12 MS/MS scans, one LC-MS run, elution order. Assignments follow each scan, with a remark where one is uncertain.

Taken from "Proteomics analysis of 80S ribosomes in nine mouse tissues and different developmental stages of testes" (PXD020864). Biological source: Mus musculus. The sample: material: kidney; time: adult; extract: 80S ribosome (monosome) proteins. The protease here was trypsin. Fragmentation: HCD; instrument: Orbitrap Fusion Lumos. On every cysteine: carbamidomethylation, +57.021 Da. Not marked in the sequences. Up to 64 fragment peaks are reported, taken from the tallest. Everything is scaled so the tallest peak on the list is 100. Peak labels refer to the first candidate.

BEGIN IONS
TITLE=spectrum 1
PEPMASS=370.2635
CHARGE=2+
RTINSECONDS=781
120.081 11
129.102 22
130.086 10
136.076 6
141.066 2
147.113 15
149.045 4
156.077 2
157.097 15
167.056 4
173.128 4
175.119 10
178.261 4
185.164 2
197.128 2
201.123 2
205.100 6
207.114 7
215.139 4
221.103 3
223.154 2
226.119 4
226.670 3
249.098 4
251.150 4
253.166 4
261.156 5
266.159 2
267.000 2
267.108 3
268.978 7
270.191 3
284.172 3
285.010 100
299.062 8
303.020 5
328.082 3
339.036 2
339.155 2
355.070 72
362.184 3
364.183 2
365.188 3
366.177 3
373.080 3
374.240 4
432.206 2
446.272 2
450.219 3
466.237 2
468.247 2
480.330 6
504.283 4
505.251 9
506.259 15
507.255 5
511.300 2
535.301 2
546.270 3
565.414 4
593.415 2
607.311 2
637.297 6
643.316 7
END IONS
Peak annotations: no assignments
ID: no confident match

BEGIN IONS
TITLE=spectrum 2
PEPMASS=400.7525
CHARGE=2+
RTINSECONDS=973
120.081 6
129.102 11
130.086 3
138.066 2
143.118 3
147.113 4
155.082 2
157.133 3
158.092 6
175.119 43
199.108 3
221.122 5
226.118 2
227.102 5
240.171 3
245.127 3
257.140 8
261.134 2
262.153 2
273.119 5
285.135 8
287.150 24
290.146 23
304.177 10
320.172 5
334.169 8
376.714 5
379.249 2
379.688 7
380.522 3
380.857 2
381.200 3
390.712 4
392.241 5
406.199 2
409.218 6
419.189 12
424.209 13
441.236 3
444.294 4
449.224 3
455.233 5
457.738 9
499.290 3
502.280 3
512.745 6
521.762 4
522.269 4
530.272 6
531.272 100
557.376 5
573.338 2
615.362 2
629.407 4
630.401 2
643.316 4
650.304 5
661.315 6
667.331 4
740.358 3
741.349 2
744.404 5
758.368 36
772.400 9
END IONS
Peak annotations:
- 175.119: y1
- 444.294: y4
- 557.376: y5
- 158.092: y1-NH3
- 226.118: b2-H2O
- 227.102: b2-NH3
- 392.241: prec-NH3(2+)
ID: DKLVIGR
Conf.: 0.40
Apparently also in the isolation window: HFRPELEDR, charge 3, m/z 400.20; its peaks: b2 285.135, y2 290.146, y3 419.189, b3 441.236, y5 661.315, b5 667.331, y6 758.368

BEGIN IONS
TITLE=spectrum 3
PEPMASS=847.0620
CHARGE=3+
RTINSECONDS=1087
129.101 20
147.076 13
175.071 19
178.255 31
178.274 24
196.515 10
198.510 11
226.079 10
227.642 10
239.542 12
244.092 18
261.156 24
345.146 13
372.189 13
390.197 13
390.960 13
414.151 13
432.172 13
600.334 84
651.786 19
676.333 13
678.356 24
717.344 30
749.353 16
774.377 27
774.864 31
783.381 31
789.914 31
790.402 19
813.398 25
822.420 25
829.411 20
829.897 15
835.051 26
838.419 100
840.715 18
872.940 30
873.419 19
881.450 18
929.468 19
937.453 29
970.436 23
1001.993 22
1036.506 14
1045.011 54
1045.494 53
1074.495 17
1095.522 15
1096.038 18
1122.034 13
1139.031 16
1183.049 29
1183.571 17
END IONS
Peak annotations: no assignments
ID: unassigned

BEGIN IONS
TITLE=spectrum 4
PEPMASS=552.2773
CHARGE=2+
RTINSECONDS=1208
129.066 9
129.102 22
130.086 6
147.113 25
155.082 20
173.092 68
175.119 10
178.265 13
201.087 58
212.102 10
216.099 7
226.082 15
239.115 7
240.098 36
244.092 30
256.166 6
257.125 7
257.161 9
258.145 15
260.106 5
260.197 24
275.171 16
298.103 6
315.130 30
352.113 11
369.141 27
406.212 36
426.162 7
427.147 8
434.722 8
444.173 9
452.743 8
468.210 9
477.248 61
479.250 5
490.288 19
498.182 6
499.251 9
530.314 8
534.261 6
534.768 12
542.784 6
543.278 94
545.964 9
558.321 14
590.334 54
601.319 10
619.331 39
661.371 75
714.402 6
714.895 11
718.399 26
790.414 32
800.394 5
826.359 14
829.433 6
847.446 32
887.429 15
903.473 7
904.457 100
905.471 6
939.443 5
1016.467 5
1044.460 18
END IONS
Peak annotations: no assignments
ID: not identified

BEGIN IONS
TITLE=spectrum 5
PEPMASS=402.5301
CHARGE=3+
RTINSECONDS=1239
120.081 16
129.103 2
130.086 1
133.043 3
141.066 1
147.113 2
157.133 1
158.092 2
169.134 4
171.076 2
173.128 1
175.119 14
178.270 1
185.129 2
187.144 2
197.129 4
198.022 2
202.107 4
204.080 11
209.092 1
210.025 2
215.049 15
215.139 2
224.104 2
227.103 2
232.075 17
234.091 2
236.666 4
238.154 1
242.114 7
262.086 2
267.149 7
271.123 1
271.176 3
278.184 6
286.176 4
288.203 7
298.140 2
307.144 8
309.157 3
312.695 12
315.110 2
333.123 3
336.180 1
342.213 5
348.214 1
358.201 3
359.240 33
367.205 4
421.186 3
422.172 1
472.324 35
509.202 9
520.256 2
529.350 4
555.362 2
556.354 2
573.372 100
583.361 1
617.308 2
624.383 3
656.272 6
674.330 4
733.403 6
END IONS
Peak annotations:
- 147.113: y1
- 307.144: y2
- 129.103: b2(2+)
- 617.308: b5
- 309.157: b5(2+)
- 130.086: y1-NH3
- 133.043: C(cam) immonium
ID: KKCEANPACK
Conf.: 0.35
Apparently also in the isolation window: ACTIAIR, charge 2, m/z 402.72; its peaks: y1 175.119, b2 232.075, y2 288.203, b3 333.123, y3 359.240, y4 472.324, y5 573.372, y6 733.403

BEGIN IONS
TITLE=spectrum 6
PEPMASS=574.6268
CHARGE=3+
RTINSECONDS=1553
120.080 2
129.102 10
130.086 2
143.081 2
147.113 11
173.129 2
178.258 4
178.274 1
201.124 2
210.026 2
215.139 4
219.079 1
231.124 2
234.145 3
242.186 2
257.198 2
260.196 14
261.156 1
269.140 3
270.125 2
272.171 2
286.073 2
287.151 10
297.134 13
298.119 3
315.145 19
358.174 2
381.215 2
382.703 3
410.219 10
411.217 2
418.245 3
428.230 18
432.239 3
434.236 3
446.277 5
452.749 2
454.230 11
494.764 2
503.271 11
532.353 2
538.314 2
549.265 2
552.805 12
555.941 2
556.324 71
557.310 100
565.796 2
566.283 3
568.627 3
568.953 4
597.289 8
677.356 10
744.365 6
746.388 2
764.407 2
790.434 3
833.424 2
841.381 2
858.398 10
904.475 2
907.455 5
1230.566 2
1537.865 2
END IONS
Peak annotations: no assignments
ID: no confident match
Seems to contain ions of: KKHPDASVNFSEFSK, charge 3, m/z 574.29; its peaks: y1 147.113, y2 234.145, b2 257.198, y3 381.215, y5 597.289, b7 764.407, y7 858.398, y11 1230.566

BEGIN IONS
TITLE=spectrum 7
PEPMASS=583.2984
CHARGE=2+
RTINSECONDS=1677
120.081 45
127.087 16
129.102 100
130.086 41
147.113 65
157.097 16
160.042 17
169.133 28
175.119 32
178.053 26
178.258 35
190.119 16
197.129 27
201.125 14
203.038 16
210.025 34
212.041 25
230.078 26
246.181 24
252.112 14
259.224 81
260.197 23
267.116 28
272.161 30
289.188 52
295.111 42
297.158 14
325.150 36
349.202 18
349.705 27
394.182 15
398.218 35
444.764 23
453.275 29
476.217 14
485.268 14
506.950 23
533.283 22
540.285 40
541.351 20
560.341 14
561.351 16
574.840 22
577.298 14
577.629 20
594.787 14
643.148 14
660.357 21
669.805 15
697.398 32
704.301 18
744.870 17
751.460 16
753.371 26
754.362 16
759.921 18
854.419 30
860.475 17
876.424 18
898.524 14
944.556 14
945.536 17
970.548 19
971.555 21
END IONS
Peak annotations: no assignments
ID: no reliable match

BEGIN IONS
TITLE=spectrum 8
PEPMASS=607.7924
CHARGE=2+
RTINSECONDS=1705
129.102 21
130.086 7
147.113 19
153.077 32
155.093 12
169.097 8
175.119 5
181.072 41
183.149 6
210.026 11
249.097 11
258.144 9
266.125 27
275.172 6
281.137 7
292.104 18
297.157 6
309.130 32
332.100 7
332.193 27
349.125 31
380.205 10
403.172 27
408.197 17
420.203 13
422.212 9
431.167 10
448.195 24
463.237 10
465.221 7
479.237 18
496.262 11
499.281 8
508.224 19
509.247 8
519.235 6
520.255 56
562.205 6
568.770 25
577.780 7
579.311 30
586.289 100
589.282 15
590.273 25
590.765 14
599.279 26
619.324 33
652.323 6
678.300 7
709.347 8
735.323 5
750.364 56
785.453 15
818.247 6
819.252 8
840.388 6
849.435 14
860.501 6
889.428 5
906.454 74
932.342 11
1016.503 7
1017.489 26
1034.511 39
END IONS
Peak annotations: no assignments
ID: unidentified

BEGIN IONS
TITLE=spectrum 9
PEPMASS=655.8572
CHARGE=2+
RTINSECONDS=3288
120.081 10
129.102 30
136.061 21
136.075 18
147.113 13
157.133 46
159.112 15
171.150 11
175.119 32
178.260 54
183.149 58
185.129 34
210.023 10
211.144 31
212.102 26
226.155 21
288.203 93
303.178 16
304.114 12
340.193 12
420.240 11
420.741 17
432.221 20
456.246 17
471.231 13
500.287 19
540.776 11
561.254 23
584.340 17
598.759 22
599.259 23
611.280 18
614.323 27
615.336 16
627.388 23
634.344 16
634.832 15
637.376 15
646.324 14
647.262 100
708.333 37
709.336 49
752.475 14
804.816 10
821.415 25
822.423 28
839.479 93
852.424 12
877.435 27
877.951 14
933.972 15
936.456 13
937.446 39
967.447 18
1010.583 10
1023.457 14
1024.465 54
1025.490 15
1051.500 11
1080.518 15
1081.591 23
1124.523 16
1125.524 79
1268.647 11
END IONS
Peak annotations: no assignments
ID: no reliable match
Seems to contain ions of: ALTSDIFEEQR, charge 2, m/z 654.83; its peaks: y1 175.119, b2 185.129, y2 303.178, y3 432.221, y5 708.333, y6 821.415, b8 877.435, y9 1124.523

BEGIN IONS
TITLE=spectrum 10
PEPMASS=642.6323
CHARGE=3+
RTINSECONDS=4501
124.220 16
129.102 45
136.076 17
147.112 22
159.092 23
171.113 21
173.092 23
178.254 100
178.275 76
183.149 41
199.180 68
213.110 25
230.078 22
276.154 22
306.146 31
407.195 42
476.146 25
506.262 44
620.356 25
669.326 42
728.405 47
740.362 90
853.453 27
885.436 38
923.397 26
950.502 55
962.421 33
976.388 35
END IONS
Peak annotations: no assignments
ID: unknown

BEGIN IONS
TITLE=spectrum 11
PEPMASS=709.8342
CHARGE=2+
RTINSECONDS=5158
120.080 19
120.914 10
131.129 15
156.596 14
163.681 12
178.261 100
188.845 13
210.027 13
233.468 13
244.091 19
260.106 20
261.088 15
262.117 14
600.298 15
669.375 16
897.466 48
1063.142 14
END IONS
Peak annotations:
- 669.375: y5
- 897.466: y7
- 261.088: b2
- 120.080: F immonium
ID: EMFNPMYALFR
Conf.: 0.80

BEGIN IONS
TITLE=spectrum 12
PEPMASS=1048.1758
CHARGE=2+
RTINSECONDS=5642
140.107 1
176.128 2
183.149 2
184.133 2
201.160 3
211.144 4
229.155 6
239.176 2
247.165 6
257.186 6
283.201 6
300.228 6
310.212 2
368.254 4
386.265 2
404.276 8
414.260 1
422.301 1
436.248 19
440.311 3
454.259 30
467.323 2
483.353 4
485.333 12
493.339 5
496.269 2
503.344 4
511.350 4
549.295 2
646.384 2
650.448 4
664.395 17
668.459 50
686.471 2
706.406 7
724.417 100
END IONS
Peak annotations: no assignments
ID: no peptide assigned